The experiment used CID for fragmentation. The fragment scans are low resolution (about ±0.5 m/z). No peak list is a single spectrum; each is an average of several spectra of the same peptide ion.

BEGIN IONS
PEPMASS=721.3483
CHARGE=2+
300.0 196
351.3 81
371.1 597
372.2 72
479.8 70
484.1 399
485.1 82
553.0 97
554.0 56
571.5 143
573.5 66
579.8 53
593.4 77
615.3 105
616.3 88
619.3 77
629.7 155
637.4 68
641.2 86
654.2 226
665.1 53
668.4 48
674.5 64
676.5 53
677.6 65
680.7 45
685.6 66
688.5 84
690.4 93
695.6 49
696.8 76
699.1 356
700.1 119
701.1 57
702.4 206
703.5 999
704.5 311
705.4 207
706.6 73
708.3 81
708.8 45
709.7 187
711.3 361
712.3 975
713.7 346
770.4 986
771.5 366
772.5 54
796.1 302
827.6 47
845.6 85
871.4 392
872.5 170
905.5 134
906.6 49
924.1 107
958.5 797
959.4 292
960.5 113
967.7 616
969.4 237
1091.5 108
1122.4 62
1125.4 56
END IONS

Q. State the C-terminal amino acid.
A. That is lysine (K).

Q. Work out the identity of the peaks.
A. 351.3: y3 +FGK, 770.4: y8, 871.4: y9 +T, 958.5: y10 +S, 479.8: y10 2+, 300.0: b3 +C[Pyro-carbamidomethyl]GV, 371.1: b4 +A, 484.1: b5 +L, 1091.5: b12, 1125.4: y12-NH3, 654.2: b7-H2O, 712.3: p-H2O 2+, 372.2: b4 M+1, 485.1: b5 M+1, 771.5: y8 M+1, 872.5: y9 M+1, 959.4: y10 M+1

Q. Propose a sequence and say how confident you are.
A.
1. C[Pyro-carbamidomethyl]GVALSTPGGAHFGK (secure, 98%)

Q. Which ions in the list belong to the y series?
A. y3, y8, y9 and y10.

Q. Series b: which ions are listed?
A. b3, b4, b5 and b12.